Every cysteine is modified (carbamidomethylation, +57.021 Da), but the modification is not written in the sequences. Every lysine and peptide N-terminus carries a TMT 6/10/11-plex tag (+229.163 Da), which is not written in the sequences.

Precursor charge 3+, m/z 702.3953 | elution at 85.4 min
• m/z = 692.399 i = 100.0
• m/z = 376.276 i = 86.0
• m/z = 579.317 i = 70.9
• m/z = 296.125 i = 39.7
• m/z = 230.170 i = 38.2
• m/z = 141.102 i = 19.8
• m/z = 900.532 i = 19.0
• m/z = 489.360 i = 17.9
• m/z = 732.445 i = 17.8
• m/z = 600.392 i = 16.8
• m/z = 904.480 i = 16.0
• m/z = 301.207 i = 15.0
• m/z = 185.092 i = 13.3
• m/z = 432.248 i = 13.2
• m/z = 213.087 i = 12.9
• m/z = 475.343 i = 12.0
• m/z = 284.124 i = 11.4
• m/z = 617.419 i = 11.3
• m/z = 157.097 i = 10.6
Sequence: AMFLPDTLSPADQLK (very high, 99%)
Share of listed intensity explained: 87%; Backbone bonds with an ion: 10 of 14; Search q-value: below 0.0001; Species: Danio rerio; Precursor neutral mass: 2104.164 Da
Marked peaks: b4+ at 692.399, y1+ at 376.276, b3+ at 579.317, tag ion at 230.170, y6+ at 900.532, y2+ at 489.360, y4+ at 732.445, y3-NH3+ at 600.392, b6+ at 904.480, b1+ at 301.207, int SP at 185.092, b2+ at 432.248, int PD at 213.087, int PAD at 284.124, y3+ at 617.419, int SP-CO at 157.097

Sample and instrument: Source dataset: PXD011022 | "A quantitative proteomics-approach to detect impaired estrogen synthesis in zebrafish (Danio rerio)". The sample was sourced from Danio rerio. Sample conditions: material: testis; time: 21 days exposure. Protein digestion was performed with trypsin. Measured on Q Exactive.